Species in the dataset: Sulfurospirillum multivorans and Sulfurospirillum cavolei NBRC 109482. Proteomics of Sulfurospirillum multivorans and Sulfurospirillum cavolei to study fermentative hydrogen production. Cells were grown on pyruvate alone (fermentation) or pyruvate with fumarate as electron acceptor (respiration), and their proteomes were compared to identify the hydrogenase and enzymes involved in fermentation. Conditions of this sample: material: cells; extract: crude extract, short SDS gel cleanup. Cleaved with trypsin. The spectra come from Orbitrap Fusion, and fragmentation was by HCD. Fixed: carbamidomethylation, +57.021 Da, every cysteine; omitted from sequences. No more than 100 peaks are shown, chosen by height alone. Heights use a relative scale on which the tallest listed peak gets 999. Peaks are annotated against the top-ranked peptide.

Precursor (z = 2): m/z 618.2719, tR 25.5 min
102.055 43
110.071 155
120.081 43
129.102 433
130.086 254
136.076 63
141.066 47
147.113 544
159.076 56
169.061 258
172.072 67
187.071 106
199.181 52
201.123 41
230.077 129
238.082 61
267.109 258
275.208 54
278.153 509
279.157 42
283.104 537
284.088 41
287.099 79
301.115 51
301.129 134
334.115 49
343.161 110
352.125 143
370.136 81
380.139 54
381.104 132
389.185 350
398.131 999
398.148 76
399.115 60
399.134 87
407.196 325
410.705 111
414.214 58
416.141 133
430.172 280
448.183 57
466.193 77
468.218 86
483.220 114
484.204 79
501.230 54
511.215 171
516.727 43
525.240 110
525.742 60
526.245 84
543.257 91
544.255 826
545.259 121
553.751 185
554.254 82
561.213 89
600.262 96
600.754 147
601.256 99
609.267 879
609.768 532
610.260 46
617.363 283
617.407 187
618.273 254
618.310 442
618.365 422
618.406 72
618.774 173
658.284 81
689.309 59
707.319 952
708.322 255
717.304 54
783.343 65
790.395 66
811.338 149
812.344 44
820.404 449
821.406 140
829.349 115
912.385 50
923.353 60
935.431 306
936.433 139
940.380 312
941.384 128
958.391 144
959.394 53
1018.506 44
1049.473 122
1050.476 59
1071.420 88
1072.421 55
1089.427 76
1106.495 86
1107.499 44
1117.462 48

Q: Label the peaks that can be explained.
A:
a1 102.055
immonium H 110.071
y1-H2O 129.102
y1-NH3 130.086
immonium Y 136.076
y1 147.113
a2 159.076
b2-H2O 169.061
GN internal 172.072
b2 187.071
ND internal 230.077
HE internal 267.109
y2 278.153
y2 isotope 279.157
b3-H2O 283.104
b3-NH3 284.088
GND internal 287.099
b3 301.115
YH internal 301.129
NDL internal 343.161
HEM-H2O internal 380.139
y3-H2O 389.185
b4-H2O 398.131
HEM internal 398.148
b4-NH3 399.115
b4-H2O isotope 399.134
y3 407.196
y6^2 410.705
LYH internal 414.214
b4 416.141
YHE internal 430.172
y7^2 468.218
b5-H2O 511.215
y8-NH3^2 516.727
y8^2 525.240
y8^2 isotope 525.742
y4-H2O 526.245
LYHE internal 543.257
y4 544.255
y4 isotope 545.259
y9^2 553.751
y9^2 isotope 554.254
YHEM internal 561.213
precursor-H2O^2 609.267
precursor-H2O^2 isotope 609.768
precursor^2 618.273
y5-H2O 689.309
y5 707.319
y5 isotope 708.322
b7-H2O 811.338
b7-H2O isotope 812.344
y6 820.404
y6 isotope 821.406
b7 829.349
y7 935.431
y7 isotope 936.433
b8-H2O 940.380
b8-H2O isotope 941.384
b8 958.391
b8 isotope 959.394
y8 1049.473
y8 isotope 1050.476
b9-H2O 1071.420
b9-H2O isotope 1072.421
b9 1089.427
y9 1106.495
y9 isotope 1107.499

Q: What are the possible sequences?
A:
  EGNDLYHEMK - 99%